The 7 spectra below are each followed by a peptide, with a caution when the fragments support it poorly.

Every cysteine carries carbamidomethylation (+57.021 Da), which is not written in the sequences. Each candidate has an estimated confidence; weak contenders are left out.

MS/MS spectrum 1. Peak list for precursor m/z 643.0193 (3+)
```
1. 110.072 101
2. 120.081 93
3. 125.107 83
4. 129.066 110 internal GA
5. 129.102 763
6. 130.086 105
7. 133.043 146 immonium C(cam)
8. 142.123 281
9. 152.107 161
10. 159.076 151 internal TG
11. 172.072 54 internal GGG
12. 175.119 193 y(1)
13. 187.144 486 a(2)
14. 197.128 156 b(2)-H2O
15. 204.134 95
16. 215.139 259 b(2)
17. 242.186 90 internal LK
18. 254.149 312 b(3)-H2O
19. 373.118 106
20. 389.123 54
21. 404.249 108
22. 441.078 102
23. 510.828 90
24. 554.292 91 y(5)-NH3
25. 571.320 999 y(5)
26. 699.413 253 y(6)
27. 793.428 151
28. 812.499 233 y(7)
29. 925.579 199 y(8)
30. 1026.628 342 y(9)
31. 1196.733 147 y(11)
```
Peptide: LTGAGGGGCGITLLKPGLER
Certainty: fairly high

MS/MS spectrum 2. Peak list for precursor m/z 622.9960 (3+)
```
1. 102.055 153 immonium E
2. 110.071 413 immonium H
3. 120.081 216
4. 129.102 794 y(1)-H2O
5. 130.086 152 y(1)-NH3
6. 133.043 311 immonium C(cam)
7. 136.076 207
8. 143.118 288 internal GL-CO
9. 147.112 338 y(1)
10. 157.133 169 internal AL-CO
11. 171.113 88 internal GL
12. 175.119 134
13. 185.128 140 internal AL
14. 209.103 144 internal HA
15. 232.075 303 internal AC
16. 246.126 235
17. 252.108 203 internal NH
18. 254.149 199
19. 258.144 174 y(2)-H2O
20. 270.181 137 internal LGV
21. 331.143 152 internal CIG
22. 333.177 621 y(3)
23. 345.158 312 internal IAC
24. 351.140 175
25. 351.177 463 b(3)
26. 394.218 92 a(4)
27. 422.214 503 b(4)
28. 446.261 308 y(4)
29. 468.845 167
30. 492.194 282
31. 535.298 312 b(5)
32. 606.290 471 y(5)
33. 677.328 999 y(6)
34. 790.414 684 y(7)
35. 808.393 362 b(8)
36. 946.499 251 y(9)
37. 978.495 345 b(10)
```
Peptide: VNHALSEGLGVIACIGEK
Certainty: high

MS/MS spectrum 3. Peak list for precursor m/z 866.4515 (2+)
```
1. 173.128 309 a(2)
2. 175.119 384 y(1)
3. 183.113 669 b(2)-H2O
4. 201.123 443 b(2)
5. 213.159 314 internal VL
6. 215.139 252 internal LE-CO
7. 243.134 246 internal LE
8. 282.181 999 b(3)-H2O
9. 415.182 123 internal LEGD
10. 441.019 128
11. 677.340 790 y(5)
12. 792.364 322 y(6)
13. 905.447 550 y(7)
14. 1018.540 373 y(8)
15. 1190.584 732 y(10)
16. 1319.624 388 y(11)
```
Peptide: VTVLEGDILDTQCLR
Certainty: high

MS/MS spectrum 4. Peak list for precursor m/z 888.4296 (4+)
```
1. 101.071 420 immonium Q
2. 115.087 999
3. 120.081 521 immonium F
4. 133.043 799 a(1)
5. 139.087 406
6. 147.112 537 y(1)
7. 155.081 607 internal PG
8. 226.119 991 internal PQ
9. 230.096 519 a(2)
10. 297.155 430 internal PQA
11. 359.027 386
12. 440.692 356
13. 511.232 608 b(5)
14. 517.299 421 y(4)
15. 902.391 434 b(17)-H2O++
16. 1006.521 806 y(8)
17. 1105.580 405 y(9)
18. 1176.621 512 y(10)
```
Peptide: CPPGVVPACHNSEDTVTISGPQAAVNEFVEQLK
Certainty: low

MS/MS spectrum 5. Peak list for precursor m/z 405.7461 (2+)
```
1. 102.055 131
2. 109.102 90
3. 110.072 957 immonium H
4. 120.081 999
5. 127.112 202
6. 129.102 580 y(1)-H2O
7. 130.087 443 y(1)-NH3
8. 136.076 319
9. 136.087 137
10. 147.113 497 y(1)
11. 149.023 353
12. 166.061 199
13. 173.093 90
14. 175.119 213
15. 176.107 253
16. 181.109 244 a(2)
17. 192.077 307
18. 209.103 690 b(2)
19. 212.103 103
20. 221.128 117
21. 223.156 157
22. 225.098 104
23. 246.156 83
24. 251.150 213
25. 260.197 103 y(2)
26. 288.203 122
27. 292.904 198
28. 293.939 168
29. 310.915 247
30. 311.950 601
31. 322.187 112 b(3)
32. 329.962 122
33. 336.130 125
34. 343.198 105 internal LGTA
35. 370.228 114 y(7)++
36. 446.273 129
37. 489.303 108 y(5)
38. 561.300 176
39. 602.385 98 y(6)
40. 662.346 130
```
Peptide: AHLGTALK
Certainty: fairly high

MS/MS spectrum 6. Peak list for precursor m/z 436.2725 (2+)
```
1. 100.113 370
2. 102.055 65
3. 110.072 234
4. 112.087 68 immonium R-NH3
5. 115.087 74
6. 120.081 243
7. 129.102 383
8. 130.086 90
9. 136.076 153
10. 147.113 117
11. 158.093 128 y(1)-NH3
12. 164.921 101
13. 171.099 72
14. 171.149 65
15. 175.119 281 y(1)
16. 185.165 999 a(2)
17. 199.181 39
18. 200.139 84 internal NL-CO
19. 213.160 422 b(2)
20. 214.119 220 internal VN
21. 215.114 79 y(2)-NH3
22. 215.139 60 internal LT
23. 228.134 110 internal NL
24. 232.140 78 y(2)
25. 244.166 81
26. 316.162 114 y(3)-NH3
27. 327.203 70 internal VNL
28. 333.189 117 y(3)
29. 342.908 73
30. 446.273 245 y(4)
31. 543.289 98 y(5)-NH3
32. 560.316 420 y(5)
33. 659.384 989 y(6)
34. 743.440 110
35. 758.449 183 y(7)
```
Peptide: IVVNLTGR
Certainty: high

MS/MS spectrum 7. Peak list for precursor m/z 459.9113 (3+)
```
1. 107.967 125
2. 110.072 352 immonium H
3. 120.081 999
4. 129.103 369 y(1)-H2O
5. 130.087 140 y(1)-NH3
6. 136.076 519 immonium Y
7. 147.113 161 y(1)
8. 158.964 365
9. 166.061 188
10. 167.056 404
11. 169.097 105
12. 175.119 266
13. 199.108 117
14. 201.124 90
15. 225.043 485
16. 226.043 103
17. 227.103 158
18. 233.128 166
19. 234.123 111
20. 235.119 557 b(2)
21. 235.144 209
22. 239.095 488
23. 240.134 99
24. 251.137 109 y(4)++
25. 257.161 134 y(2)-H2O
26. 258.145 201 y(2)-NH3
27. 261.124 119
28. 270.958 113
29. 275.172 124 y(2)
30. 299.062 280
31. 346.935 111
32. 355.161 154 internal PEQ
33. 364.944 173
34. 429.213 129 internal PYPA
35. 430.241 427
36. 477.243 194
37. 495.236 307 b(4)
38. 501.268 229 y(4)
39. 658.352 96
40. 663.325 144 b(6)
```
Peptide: PHPYPALTPEQK
Certainty: fairly high

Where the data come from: The sample was obtained from Rattus norvegicus. Scent marks, urine or clitoral gland extracts diluted in 25 mM ammonium bicarbonate, in-solution trypsin digestion; nanoLC C18 (50 cm) 3-40% acetonitrile gradient, Q Exactive or Q Exactive HF, DDA top-10 HCD, label-free quantification. The protein sample was treated with trypsin for digestion.